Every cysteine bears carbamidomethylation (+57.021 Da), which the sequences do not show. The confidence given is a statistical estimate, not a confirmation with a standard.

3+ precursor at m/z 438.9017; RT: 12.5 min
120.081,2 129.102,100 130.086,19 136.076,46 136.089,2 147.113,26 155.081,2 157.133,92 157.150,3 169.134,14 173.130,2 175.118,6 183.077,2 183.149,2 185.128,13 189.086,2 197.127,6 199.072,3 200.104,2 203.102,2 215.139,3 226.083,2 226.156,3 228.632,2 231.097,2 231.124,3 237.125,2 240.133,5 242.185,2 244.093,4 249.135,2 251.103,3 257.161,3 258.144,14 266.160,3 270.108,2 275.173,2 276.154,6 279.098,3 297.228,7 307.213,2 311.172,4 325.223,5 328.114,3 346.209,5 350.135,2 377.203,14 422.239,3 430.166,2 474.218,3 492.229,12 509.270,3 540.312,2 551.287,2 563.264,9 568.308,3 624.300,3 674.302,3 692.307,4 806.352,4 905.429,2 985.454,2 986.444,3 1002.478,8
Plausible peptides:
  AIKPVNEADTEK - 0.99
Modifications: none | Theoretical neutral mass: 1313.6827 Da | Matched intensity: 69% | Cleavages seen: 10 of 11 | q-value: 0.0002 | Measured neutral mass: 1313.683 Da | Stretches of unproven order: A1-I2
Matched peaks: 147.113 y1 +K, 276.154 y2 +E, 377.203 y3 +T, 492.229 y4 +D, 563.264 y5 +A, 692.307 y6 +E, 806.352 y7 +N, 905.429 y8 +V, 1002.478 y9 +P, 185.128 b2 +AI, 129.102 y1-H2O, 130.086 y1-NH3, 258.144 y2-H2O, 474.218 y4-H2O, 674.302 y6-H2O, 985.454 y9-NH3, 197.127 b4-NH3 2+, 157.133 a2, 203.102 TE-CO internal, 226.083 NE-H2O internal, 226.156 KP internal, 231.097 TE internal, 242.185 IK internal, 244.093 NE internal, 311.172 PVN internal, 325.223 KPV internal

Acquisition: Proteins were subjected to digestion with trypsin. Acquisition: HCD on Q Exactive HF.